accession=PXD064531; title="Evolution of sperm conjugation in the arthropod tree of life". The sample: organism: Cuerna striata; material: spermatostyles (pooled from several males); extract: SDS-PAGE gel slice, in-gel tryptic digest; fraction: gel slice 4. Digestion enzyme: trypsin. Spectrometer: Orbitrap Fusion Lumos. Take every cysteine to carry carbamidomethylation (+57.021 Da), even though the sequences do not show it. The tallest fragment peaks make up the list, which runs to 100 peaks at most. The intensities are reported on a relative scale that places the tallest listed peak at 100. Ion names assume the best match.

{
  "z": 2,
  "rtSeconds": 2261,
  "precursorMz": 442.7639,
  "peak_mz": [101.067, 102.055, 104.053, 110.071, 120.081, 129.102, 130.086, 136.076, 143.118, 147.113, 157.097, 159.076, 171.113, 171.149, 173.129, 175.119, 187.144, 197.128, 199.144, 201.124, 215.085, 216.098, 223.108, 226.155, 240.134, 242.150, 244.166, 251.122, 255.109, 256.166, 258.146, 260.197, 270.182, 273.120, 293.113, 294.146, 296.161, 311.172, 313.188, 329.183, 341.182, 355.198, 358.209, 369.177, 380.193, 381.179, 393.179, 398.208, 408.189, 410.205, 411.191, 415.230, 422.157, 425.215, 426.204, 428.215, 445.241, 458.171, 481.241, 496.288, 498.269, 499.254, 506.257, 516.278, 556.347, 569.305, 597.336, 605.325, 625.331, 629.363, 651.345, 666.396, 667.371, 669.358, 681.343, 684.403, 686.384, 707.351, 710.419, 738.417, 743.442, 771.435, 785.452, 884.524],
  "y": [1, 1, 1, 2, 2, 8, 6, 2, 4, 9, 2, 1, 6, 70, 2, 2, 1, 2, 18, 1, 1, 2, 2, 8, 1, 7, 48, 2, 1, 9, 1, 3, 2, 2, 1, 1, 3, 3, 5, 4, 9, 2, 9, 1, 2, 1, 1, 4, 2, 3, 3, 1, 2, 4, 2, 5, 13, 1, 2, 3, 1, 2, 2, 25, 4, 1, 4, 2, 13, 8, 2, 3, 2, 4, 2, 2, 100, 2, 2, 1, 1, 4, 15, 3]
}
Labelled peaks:
mz,ion
686.384,y7
171.149,a2
244.166,y2
516.278,y5
199.144,b2
785.452,y8
445.241,y4
358.209,y3
147.113,y1
256.166,b3
341.182,y3-NH3
629.363,y6
226.155,y2-H2O
129.102,y1-H2O
242.150,int GLA
171.113,int GL
130.086,y1-NH3
428.215,y4-NH3
669.358,y7-NH3
143.118,int GL-CO
329.183,int GLAS
884.524,precursor
499.254,y5-NH3
157.097,int VG
710.419,a8
273.120,int ASN
270.182,int VGL
159.076,int AS
738.417,b8
498.269,y5-H2O
255.109,int ASN-H2O
Candidate sequences:
1. VVGLASNPK, firm
Mods: none
Elemental formula: C39H69N11O12
Calculated monoisotopic mass: 883.5127 Da
Mass error: +0.6 ppm
Matched intensity: 77%
Cleavages seen: 8 of 8
Observed mass: 883.513 Da
Stretches of unproven order: none